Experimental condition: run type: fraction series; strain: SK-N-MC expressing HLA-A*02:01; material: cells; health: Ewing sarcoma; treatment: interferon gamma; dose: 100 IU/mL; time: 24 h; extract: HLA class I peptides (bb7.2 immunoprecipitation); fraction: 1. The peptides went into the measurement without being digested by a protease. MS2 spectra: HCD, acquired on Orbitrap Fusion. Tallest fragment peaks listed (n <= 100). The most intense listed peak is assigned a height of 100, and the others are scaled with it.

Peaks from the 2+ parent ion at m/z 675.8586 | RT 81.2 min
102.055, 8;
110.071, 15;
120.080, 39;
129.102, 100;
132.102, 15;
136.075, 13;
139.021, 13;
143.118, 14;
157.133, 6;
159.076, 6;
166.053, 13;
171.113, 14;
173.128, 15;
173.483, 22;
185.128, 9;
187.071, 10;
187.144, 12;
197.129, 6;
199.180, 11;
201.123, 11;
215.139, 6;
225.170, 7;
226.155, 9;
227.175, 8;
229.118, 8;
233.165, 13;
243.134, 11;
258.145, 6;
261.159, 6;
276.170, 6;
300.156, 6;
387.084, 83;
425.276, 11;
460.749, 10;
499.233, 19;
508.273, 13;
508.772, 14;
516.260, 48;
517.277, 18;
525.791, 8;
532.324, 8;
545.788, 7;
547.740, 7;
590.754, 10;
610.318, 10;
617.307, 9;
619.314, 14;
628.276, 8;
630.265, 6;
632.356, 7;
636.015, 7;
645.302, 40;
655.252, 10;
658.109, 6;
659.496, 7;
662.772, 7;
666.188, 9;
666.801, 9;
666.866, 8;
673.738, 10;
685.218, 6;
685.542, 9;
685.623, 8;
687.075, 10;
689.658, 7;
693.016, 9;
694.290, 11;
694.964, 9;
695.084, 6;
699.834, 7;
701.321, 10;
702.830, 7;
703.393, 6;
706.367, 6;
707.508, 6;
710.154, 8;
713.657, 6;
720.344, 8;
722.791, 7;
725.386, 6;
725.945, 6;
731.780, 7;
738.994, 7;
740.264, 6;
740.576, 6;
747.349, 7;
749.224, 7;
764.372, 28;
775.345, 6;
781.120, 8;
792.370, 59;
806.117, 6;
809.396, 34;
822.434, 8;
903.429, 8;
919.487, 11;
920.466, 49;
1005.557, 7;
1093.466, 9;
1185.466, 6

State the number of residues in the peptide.
Number of residues: 11.

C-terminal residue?
Leucine or isoleucine [L/I].

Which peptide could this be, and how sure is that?
  RLMDEFKIGEL: near certain, 99%

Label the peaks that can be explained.
792.370 = b6, 920.466 = b7, 516.260 = b4, 645.302 = b5, 120.080 = imm F, 764.372 = a6, 499.233 = b4-NH3, 517.277 = b8++, 132.102 = y1, 508.772 = b8-H2O++ isotope, 508.273 = b8-H2O++, 243.134 = y2-H2O, 617.307 = a5, 628.276 = b5-NH3, 102.055 = imm E, 545.788 = b9++, 300.156 = y3-H2O, 775.345 = b6-NH3

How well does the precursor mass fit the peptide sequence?
We calculate m/z 675.8579, so the error is +1.0 ppm.

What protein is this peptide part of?
DNA-dependent protein kinase catalytic subunit (PRKDC, P78527), residues 142 to 152.

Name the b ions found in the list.
b4, b5, b6, b7, b8 and b9.

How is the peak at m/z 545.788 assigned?
The ion b9++ accounts for m/z 545.788: the first 9 residues (RLMDEFKIG), charge 2+.